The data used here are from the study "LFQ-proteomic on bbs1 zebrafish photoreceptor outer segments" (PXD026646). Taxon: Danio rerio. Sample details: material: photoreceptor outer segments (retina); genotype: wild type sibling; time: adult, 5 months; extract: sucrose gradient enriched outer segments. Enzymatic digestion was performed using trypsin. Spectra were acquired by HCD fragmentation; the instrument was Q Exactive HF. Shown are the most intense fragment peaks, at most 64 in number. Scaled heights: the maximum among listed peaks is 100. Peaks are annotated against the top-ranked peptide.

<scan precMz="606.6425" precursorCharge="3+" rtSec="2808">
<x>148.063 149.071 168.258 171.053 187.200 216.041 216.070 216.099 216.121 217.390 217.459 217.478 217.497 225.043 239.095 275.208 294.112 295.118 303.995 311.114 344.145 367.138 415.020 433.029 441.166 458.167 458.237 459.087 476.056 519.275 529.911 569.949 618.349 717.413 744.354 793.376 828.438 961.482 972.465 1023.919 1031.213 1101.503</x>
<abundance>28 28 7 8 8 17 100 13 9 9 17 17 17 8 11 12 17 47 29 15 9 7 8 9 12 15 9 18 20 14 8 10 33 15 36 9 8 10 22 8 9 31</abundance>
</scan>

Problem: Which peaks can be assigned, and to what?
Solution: b6 744.354 | y5 618.349 | b9 1101.503 | b8 972.465 | y6 717.413 | y4 519.275 | y2 275.208 | y8 961.482 | internal DLD 344.145 | y7-H2O 828.438

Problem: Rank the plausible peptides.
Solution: TLREEDLDEVVEDKK
Match confidence: 99%
Next best: none in contention

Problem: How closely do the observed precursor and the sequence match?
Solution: Expected m/z 606.6424; deviation +0.1 ppm.